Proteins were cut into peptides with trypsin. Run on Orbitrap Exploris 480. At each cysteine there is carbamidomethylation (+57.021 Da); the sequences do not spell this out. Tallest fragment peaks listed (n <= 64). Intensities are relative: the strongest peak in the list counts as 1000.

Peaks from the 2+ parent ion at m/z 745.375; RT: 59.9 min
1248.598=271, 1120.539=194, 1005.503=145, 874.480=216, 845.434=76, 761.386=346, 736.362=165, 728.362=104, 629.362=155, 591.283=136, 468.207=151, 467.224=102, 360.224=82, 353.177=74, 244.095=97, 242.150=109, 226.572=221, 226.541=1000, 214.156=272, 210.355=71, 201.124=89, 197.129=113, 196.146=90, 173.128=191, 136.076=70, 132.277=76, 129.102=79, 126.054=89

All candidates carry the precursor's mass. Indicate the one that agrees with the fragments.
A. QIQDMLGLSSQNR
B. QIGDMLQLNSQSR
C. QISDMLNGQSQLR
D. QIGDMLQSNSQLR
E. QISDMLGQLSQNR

Selected: A, QIQDMLGLSSQNR. How many b and y ions does each candidate match? 7 for A, 3 for B, 2 for C, 2 for D and 2 for E.

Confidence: 99%
Peaks accounted for:
mz,ion
173.128,LS-CO internal
201.124,LS internal
214.156,a2
242.150,b2
244.095,QD internal
353.177,b3-NH3
467.224,b4-H2O
468.207,b4-NH3
591.283,y5
736.362,parent-H2O(2+)
761.386,y7
874.480,y8
1005.503,y9
1120.539,y10
1248.598,y11